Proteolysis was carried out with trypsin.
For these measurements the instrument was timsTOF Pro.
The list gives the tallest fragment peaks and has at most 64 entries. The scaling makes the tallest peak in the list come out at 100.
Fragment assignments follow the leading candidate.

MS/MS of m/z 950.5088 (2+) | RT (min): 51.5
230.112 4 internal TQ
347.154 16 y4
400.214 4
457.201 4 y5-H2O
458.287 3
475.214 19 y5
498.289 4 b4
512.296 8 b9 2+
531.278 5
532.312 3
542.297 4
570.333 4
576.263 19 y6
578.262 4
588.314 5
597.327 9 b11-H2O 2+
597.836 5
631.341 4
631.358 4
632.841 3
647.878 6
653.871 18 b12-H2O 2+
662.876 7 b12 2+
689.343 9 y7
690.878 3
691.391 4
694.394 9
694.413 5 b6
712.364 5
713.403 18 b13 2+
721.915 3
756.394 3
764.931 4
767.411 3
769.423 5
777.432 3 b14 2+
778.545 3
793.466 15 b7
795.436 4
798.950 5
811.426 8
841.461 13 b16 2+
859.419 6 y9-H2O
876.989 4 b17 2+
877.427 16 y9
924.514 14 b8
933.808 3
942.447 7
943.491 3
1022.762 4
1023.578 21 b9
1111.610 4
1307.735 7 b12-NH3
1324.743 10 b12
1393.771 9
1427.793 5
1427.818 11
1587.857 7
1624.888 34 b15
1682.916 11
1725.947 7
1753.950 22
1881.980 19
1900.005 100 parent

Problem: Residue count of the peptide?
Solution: Its length is 18 residues.

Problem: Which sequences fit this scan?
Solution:
#1 LRPMPVVMVSTLTQAGAE, confident, 99%